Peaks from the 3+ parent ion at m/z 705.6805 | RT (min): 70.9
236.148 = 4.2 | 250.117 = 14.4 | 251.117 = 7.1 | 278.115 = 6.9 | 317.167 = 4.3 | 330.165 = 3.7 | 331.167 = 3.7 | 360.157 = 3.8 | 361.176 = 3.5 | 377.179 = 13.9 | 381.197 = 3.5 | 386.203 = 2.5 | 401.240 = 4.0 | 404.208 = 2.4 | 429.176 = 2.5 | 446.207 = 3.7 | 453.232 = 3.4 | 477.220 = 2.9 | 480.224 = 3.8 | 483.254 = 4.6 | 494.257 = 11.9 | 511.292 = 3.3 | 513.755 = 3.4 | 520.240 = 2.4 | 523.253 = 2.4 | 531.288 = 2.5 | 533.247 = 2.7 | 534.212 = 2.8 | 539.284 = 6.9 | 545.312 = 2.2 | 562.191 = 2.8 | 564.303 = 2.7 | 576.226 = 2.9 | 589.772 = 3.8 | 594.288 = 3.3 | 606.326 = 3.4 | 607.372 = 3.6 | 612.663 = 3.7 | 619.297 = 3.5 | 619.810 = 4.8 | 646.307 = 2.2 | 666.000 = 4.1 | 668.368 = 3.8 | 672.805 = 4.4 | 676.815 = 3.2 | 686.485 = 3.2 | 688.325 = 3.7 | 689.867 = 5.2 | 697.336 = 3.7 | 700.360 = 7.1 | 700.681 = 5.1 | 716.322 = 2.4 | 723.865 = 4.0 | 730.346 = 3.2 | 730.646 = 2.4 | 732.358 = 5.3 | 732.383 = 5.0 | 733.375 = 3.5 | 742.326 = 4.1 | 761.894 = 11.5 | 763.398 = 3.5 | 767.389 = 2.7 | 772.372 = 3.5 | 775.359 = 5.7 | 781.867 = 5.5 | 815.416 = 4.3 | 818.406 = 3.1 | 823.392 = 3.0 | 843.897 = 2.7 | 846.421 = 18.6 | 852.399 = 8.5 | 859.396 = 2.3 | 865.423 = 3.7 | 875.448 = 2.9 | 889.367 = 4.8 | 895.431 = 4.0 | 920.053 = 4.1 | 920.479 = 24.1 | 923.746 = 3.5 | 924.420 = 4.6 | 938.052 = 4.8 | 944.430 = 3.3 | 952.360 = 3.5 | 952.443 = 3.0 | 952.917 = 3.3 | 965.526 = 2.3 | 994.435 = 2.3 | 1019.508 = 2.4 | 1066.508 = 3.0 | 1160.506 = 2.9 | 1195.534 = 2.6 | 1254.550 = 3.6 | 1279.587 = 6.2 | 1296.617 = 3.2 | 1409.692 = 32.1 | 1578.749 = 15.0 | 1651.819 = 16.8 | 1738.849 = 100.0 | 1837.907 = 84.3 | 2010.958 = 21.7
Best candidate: NYVSEILTDDYRLEQEK [0.99]
PTMs: none | Chemical formula: C92H143N23O34 | Calculated mass: 2114.0168 Da | Matched intensity: 50% | Bonds covered: 10 of 16 | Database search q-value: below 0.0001 | Protein: DNA-binding transcriptional regulator, AcrR family (SAMN05444388_10345, A0A1M5KEN5) | Location: 130-146 | Protein's organism: Flavobacterium johnsoniae | Precursor neutral mass: 2114.020 Da
Peak identities: {"a2": 250.117, "b2": 278.115, "internal SEI": 330.165, "b3-NH3": 360.157, "b3": 377.179, "y3-H2O": 386.203, "y3": 404.208, "b4-H2O": 446.207, "y7++": 483.254, "y4": 533.247, "b5-NH3": 576.226, "y9-NH3++": 589.772, "b6-H2O": 688.325, "y12++": 761.894, "b8": 920.479, "y10-NH3": 1279.587, "y10": 1296.617, "y11": 1409.692, "y13": 1651.819, "y14": 1738.849, "y15": 1837.907}

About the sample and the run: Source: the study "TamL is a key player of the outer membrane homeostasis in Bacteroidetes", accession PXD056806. The sample comes from Flavobacterium johnsoniae. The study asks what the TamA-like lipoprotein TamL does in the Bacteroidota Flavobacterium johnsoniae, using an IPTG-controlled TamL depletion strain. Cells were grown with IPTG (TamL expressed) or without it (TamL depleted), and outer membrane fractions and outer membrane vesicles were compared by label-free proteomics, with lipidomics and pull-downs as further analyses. Sample details: medium: CYE medium. The digestion used trypsin. The spectra were recorded on timsTOF Pro.